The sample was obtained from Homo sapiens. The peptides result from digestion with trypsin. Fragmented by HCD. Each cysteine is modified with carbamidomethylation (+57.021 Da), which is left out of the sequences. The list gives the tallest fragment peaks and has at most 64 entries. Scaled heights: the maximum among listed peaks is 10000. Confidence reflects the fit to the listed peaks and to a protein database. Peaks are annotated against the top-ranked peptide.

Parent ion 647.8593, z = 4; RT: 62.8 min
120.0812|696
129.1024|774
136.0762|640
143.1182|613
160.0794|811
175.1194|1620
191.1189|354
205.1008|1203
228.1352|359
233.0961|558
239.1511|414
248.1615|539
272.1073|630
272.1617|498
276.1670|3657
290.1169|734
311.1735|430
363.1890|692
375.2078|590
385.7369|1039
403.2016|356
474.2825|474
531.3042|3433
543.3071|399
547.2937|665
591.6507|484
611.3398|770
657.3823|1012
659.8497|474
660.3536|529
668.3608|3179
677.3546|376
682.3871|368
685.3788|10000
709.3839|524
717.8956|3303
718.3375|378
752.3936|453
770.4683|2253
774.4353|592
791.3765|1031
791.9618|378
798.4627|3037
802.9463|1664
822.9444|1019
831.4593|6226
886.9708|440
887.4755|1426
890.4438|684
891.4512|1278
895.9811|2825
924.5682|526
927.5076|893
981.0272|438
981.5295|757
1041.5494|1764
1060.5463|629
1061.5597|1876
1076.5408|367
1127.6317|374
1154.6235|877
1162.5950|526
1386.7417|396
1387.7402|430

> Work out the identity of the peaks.
y1 +R at 175.1194 | y2 +T at 276.1670 | y6 at 752.3936 | y9²⁺ +ANR at 547.2937 | y10²⁺ +K at 611.3398 | y11²⁺ +N at 668.3608 | y12²⁺ +V at 717.8956 | y13²⁺ +L at 774.4353 | y14²⁺ +G at 802.9463 | y15²⁺ +G at 831.4593 | y16²⁺ +E at 895.9811 | y18²⁺ +GL at 981.0272 | b4 at 474.2825 | b5 +G at 531.3042 | b7 +PG at 685.3788 | b8 +L at 798.4627 | b9 +E at 927.5076 | b11 +GG at 1041.5494 | b12 +L at 1154.6235 | y9-NH3 at 1076.5408 | y11-NH3²⁺ at 659.8497 | y12-NH3²⁺ at 709.3839 | y15-NH3²⁺ at 822.9444 | y16-H2O²⁺ at 886.9708 | b2-NH3 at 239.1511 | a7 at 657.3823 | a8 at 770.4683 | internal-GGL at 228.1352 | imm. F at 120.0812 | y11-NH3²⁺+i at 660.3536 | y18²⁺+i at 981.5295

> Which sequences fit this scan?
VRAFGPGLEGGLVNKANRFTVETR
Confidence: very strong, 99%

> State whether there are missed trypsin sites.
n = 3; after R2, K15 and R18.